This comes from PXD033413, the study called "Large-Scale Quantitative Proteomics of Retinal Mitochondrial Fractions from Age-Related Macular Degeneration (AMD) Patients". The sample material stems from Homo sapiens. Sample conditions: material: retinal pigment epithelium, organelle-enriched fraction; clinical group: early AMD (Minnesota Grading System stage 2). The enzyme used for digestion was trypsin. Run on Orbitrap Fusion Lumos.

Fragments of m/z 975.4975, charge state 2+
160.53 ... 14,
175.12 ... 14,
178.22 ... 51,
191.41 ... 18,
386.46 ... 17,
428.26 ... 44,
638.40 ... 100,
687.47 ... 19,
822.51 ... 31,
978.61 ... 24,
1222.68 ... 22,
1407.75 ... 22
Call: IDQDAGQEDGVAIPLPGVR
How sure: 90%
Other possibilities: nothing close
Formula: C83H136N24O30; Calculated monoisotopic mass: 1948.9854 Da; Bond coverage: 7 of 18; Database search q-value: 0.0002; Protein match: Periodic tryptophan protein 2 homolog (PWP2, Q15269); Location: 672-690; Protein's organism: Homo sapiens; Observed mass: 1948.980 Da; Peptide ends: one end was not made by the enzyme
Assignments:
ion	m/z
y1	175.12
y4	428.26
y6	638.40
y8	822.51
y10	978.61
y12	1222.68
y14	1407.75